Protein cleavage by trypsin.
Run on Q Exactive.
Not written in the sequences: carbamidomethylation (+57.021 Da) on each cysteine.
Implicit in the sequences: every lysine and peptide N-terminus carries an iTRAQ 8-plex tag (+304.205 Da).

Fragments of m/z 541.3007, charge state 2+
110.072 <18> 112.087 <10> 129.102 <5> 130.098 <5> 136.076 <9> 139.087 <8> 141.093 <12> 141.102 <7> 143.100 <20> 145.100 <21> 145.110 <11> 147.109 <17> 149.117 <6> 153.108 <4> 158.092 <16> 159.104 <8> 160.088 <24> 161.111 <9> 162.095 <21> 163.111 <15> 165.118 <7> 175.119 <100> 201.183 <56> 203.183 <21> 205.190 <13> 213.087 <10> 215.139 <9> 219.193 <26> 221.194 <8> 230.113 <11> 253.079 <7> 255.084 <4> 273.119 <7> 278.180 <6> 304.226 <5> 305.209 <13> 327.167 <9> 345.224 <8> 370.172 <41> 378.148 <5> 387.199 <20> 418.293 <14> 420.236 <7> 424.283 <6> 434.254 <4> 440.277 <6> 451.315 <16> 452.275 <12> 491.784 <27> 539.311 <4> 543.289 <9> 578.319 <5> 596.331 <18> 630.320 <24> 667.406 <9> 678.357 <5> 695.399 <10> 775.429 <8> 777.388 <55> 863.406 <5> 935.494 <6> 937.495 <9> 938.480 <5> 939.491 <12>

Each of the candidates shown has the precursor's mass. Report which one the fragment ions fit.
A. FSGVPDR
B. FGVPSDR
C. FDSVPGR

A
Matching b and y ions: 8 for A, 3 for B and 3 for C.

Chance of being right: 95%
Peak identities:
R-17 immonium: 112.087
y_1-17: 158.092
y_1: 175.119
y_2-17: 273.119
y_3-17: 370.172
y_3: 387.199
a_1: 424.283
b_1: 452.275
b_2: 539.311
y_5: 543.289
b_3-18: 578.319
b_3: 596.331
y_6: 630.320
a_4: 667.406
b_4: 695.399